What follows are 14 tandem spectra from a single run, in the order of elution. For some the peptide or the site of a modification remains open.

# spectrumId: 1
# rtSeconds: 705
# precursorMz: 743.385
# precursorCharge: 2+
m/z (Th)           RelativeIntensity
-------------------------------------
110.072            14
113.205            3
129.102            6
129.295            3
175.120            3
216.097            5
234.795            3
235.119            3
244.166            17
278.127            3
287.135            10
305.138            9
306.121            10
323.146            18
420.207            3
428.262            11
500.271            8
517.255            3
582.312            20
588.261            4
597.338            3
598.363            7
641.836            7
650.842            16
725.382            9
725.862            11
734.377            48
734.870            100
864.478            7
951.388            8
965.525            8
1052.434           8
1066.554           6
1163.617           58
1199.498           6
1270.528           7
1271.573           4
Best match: QGHPTTHEGLPGVR - 99%
What each peak is: Imm-H at 110.07; y1 at 175.12; int HP at 235.12; b3-H2O at 305.14; b3-NH3 at 306.12; b3 at 323.15; y4 at 428.26; y11^2 at 582.31; y6 at 598.36; y12-H2O^2 at 641.84; y12^2 at 650.84; prec-H2O^2 at 734.38; prec-NH3^2 at 734.87; y8 at 864.48; y9 at 965.53; y10 at 1066.55; y11 at 1163.62

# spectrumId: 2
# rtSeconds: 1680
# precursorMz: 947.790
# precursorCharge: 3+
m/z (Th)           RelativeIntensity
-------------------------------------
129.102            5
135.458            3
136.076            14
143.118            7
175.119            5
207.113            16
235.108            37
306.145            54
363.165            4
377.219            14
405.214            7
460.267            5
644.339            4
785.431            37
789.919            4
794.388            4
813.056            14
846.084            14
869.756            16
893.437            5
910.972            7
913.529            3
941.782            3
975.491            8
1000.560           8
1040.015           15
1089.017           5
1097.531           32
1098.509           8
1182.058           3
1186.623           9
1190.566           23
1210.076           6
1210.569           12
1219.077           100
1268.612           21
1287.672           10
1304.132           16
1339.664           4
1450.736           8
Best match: YAAVGWDEENQKYTGESKPVEWVR - 99%
What each peak is: Imm-Y at 136.08; y1 at 175.12; a2 at 207.11; b2 at 235.11; b3 at 306.15; a4 at 377.22; b4 at 405.21; y3 at 460.27; y11^2 at 644.34; y6 at 785.43; y13^2 at 789.92; y22^3 at 869.76; y23^3 at 893.44; y15^2 at 910.97; y7 at 913.53; prec-H2O^3 at 941.78; y16^2 at 975.49; y8 at 1000.56; y17^2 at 1040.02; y18-NH3^2 at 1089.02; y18^2 at 1097.53; y19-NH3^2 at 1182.06; y10 at 1186.62; y19^2 at 1190.57; y20-H2O^2 at 1210.08; y20-NH3^2 at 1210.57; y20^2 at 1219.08; y21^2 at 1268.61; y11 at 1287.67; y22^2 at 1304.13; y12 at 1450.74

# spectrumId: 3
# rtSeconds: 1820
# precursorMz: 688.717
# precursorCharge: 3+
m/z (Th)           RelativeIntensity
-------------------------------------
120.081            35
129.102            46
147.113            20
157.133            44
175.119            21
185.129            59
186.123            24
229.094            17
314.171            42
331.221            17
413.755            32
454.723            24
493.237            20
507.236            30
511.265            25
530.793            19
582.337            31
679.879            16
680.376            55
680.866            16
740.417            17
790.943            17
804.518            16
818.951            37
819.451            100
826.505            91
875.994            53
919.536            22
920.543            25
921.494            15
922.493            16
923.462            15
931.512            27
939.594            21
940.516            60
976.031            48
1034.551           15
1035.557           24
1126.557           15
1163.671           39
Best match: IAEIGTSDLSEFN(deam)KLGLKK - 55% / IAEIGTSDLSEFNKLGLKK via the M+1 peak - 25% / something else - 20%
Either deamidation, or the instrument picked a heavier isotope.
What each peak is for the first candidate: Imm-F at 120.08; y1-H2O at 129.10; y1 at 147.11; a2 at 157.13; b2 at 185.13; b3 at 314.17; y13^2 at 740.42; y14^2 at 790.94; y15^2 at 819.45; y16^2 at 875.99; y17-H2O^2 at 931.51; y17^2 at 940.52; y18^2 at 976.03

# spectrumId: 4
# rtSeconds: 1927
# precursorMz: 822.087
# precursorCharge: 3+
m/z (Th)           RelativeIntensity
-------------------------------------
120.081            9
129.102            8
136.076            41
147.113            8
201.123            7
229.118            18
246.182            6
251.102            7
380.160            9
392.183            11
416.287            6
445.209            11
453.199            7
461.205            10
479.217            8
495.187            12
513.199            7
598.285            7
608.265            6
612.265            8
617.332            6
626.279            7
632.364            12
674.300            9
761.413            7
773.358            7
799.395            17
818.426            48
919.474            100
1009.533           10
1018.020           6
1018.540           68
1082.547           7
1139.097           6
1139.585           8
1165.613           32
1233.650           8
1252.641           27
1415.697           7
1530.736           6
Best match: none found

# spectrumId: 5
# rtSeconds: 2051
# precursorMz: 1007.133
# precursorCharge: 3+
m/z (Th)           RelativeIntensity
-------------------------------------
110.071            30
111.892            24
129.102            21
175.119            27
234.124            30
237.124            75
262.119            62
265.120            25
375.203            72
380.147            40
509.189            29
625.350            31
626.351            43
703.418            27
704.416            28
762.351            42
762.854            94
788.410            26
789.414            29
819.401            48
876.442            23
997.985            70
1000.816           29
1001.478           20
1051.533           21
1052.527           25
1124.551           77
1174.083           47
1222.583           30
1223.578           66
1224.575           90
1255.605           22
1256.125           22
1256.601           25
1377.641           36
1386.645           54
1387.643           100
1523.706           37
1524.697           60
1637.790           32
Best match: TYDEYVSEYKEAAESKDMTAFAALGTK via the M+1 peak - 60% / something else - 40%
What each peak is: y1-H2O at 129.10; a2 at 237.12; b2 at 265.12; b3 at 380.15; b4 at 509.19; y21^2 at 1124.55; y22^2 at 1174.08; y23^2 at 1255.61; y25^2 at 1377.64

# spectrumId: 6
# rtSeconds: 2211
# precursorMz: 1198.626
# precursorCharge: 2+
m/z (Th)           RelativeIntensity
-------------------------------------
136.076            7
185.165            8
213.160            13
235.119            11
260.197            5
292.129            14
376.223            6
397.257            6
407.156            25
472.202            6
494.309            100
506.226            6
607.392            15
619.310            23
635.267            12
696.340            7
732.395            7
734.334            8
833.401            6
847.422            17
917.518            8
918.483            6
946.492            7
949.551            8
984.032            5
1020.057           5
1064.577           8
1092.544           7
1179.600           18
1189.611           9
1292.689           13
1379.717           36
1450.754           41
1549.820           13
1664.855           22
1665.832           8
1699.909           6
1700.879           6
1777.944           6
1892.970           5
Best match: MPEAGPLPEINLSEPQRFELK via the M+1 peak - 60% / something else - 40%
What each peak is: y2 at 260.20; b7 at 696.34; y7 at 917.52; y17^2 at 984.03; prec-NH3^2 at 1189.61; y14 at 1699.91

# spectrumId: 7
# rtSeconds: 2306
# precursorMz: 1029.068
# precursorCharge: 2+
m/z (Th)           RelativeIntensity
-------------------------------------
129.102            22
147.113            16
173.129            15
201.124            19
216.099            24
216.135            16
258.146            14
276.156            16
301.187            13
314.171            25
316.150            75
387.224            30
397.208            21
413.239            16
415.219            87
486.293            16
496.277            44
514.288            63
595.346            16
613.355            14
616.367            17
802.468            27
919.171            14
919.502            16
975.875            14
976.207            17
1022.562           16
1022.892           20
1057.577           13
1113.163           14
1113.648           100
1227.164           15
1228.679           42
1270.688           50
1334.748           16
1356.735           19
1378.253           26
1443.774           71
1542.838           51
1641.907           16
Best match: TVDVVVSQDPTLSVENIIK via the M+1 peak - 99%
What each peak is: y1-H2O at 129.10; y1 at 147.11; a2 at 173.13; b2 at 201.12; int SQ at 216.10; int VDV at 314.17; b3 at 316.15; a4 at 387.22; b4-H2O at 397.21; int VDVV at 413.24; b4 at 415.22; a5 at 486.29; b5-H2O at 496.28; b5 at 514.29; b6-H2O at 595.35; b6 at 613.36; y5 at 616.37; y7 at 802.47; y17-H2O^2 at 919.50; y10 at 1113.65; y11 at 1228.68; y12 at 1356.74; y13 at 1443.77; y14 at 1542.84; y15 at 1641.91

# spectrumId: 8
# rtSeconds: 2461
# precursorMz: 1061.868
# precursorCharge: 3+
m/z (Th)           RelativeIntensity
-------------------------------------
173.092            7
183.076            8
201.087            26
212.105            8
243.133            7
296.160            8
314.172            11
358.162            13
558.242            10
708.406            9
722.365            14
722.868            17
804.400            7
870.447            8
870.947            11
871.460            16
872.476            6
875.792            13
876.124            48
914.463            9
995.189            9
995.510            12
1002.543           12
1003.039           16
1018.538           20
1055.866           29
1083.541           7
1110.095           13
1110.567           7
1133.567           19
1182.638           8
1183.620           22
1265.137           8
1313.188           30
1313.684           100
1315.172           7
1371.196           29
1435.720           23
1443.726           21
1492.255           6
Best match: EALEDPYFVDRKLYPN(deam)VDFYSGIIYR - 90%
What each peak is: a2 at 173.09; b2-H2O at 183.08; b2 at 201.09; int LE at 243.13; b3-H2O at 296.16; b3 at 314.17; int LED at 358.16; b5 at 558.24; y6 at 708.41; y12^2 at 722.87; y13^2 at 804.40; b14^2 at 870.45; b14^2 iso1 at 870.95; y7 at 871.46; y16^2 at 1003.04; y8 at 1018.54; prec-H2O^3 at 1055.87; b18^2 at 1083.54; y18^2 at 1110.10; y9 at 1133.57; y19^2 at 1183.62; y20^2 at 1265.14; y21^2 at 1313.68; y22^2 at 1371.20; y23^2 at 1435.72; y24^2 at 1492.26

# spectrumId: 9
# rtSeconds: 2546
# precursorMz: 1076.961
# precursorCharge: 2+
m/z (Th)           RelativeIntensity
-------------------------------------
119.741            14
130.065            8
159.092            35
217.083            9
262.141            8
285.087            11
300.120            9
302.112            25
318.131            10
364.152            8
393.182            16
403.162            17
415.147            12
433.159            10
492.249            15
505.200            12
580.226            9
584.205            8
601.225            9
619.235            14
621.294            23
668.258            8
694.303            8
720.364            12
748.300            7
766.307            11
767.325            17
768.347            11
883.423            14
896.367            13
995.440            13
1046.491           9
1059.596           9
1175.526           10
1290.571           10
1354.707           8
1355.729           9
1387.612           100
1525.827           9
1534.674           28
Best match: WDTSEFPDEYYVEVMDK - 99%
What each peak is: Imm-W at 159.09; int DT at 217.08; y2 at 262.14; int TSE-H2O at 300.12; b2 at 302.11; int TSE at 318.13; int SEF at 364.15; y3 at 393.18; b3 at 403.16; int DTSE at 433.16; y4 at 492.25; b5-H2O at 601.23; b5 at 619.24; y5 at 621.29; int PDEYY at 668.26; y11^2 at 694.30; y6 at 720.36; b6-H2O at 748.30; b6 at 766.31; int PDEYYV at 767.33; y7 at 883.42; y8 at 1046.49; y9 at 1175.53; y10 at 1290.57; y11 at 1387.61; y12 at 1534.67

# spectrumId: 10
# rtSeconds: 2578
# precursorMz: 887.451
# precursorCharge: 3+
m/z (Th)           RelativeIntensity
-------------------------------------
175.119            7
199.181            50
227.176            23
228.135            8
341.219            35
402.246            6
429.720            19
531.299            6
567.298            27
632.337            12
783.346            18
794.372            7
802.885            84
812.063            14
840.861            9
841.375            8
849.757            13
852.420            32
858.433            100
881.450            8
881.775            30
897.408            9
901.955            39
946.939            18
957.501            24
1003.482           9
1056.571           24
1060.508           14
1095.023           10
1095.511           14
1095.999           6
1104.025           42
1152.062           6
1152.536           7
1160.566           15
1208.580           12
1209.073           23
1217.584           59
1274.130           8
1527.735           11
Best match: IINLSNLVIDGAGGNDVVPETENLR, carrying a potassium ion in place of a proton (+37.956 Da) at an undetermined site - 90%
What each peak is: y1 at 175.12; a2 at 199.18; b2 at 227.18; int IN at 228.14; b3 at 341.22; y3 at 402.25; y7^2 at 429.72; y5 at 632.34; y23^3 at 812.06; y16^2 at 840.86; y24^3 at 849.76; y7 at 858.43; prec-H2O^3 at 881.45; prec-NH3^3 at 881.78; y17^2 at 897.41; y18^2 at 946.94; y8 at 957.50; y19^2 at 1003.48; y9 at 1056.57; y20^2 at 1060.51; y21-H2O^2 at 1095.02; y21-NH3^2 at 1095.51; y21^2 at 1104.03; y22^2 at 1160.57; y23-H2O^2 at 1208.58; y23-NH3^2 at 1209.07; y23^2 at 1217.58; y24^2 at 1274.13; y15 at 1527.74

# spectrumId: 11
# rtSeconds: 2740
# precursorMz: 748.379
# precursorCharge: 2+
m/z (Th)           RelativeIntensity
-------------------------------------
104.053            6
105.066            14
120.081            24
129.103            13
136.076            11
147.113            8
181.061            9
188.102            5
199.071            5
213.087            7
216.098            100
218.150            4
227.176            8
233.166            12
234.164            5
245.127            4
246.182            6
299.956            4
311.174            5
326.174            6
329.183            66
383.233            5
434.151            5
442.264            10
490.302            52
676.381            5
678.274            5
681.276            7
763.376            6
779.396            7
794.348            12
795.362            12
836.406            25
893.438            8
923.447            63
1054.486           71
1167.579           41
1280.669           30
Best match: SQLLMSGCWPFVK - 90%
What each peak is: Imm-M at 104.05; Imm-F at 120.08; y1-H2O at 129.10; y1 at 147.11; a2 at 188.10; b2-NH3 at 199.07; b2 at 216.10; int LL at 227.18; int PF at 245.13; y2 at 246.18; b3-H2O at 311.17; b3 at 329.18; int SGCW at 434.15; b4 at 442.26; y4 at 490.30; y5 at 676.38; y6 at 779.40; y7 at 836.41; y8 at 923.45; y9 at 1054.49; y10 at 1167.58; y11 at 1280.67

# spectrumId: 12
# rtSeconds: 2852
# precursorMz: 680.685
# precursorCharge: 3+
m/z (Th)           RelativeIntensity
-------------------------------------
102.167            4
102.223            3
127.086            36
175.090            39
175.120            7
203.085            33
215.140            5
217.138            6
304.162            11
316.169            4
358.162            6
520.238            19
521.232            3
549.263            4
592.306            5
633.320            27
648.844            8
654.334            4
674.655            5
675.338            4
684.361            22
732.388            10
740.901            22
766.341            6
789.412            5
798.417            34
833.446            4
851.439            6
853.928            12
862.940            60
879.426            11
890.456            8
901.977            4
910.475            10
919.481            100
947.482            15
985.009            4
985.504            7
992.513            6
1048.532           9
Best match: not identified

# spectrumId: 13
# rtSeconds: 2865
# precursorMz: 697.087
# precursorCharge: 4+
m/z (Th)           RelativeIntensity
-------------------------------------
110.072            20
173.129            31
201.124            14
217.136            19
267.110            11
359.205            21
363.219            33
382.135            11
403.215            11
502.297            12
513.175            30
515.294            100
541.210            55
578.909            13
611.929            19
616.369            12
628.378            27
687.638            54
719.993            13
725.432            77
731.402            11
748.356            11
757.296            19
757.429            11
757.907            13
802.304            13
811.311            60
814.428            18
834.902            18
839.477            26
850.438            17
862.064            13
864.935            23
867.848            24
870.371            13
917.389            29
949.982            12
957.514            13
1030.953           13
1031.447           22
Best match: HEDMPFLEDGTPVDIVLNPLGVPSR, carrying a calcium ion in place of two protons (+37.947 Da) at an undetermined site - 90%
What each peak is: Imm-H at 110.07; b2 at 267.11; y3 at 359.21; y7^2 at 363.22; b3 at 382.14; b4 at 513.18; y5 at 515.29; y6 at 628.38; y7 at 725.43; b6 at 757.30; b14-H2O^2 at 802.30; b14^2 at 811.31; y8 at 839.48; b15^2 at 867.85; b7 at 870.37; b16^2 at 917.39; b18^2 at 1030.95; b18^2 iso1 at 1031.45

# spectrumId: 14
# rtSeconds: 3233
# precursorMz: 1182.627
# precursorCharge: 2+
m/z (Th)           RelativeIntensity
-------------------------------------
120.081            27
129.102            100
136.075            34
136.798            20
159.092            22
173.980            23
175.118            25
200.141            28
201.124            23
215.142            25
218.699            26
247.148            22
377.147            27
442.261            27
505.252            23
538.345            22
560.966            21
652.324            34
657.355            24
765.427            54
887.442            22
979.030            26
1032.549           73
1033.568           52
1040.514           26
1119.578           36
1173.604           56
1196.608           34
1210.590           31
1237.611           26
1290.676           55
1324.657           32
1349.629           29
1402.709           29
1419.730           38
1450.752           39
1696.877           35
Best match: TLLNLLNYEGNSPGIIFCNLR - 90%
What each peak is: Imm-F at 120.08; Imm-Y at 136.08; y1 at 175.12; b2 at 215.14; b4 at 442.26; y4 at 505.25; y5 at 652.32; y9 at 1032.55; y10 at 1119.58; prec-H2O^2 at 1173.60; y12 at 1290.68; y13 at 1419.73

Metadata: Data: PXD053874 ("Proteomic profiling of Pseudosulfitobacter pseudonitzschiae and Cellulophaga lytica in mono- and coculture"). Organisms in this study: Cellulophaga lytica and Pseudosulfitobacter pseudonitzschiae. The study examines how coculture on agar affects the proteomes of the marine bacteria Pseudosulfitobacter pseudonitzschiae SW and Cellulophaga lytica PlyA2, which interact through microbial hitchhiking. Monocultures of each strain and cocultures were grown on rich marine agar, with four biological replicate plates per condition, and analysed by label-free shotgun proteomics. Sample conditions: material: cells from agar colonies; medium: RMAR agar (1.2% agar). Proteins were digested with trypsin. Recorded with HCD fragmentation (instrument: Orbitrap Exploris 480).